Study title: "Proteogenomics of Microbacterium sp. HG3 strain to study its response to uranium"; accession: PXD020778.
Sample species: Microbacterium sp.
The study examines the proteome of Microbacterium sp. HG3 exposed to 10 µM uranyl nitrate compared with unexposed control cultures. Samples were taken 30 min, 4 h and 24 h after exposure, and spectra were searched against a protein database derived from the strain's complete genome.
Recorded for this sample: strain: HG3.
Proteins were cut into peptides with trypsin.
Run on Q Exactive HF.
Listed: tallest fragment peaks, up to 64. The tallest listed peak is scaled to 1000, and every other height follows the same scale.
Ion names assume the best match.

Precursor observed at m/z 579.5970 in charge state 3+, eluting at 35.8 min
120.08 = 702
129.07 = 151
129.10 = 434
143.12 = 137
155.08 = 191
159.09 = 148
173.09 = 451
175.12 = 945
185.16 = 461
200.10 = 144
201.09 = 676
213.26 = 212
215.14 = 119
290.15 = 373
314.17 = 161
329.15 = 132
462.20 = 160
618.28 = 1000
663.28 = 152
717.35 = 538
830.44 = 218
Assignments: {"y1 +R": 175.12, "y2 +D": 290.15, "b2 +EA": 201.09, "b3 +L": 314.17, "a2": 173.09, "F immonium": 120.08}
Putative IDs:
#1 EALVFDEDDEQRDR	highly likely, 90%
Modifications: none
Molecular formula: C71H109N21O30
Calculated mass: 1735.7649 Da
Precursor error: +2.4 ppm
Intensity explained: 44%
Precursor neutral mass: 1735.769 Da
Likely co-fragmented peptide: GAAELVGVGDDR/2 at m/z 579.79, with b2 129.07, b3 200.10, b4 329.15, y4 462.20, y6 618.28, y7 717.35, y8 830.44